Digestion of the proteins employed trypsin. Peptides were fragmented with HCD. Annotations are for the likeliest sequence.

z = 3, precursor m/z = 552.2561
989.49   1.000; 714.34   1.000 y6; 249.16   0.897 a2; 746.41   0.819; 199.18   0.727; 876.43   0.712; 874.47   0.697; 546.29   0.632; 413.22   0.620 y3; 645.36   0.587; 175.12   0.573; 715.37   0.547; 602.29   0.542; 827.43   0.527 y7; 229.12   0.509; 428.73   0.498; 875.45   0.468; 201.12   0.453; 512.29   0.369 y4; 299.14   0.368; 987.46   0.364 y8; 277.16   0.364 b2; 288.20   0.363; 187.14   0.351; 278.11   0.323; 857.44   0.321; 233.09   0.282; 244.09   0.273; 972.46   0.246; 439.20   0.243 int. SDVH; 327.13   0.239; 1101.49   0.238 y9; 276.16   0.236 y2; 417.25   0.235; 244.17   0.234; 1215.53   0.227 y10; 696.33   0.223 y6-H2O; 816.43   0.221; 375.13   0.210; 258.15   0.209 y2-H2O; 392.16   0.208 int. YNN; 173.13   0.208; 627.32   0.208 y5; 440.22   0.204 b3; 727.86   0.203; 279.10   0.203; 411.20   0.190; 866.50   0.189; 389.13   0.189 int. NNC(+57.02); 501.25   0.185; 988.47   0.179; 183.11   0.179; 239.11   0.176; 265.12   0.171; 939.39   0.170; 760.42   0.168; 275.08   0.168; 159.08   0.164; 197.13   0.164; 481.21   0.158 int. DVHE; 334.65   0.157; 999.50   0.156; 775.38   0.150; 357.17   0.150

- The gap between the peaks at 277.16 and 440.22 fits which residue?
  For a gap of 163.06, the match is tyrosine (Y), with residue mass 163.06.

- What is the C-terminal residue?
  The residue is lysine (K).

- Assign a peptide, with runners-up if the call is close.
  * IYYNNC(+57.02)LSDVHEK - very strong, 99%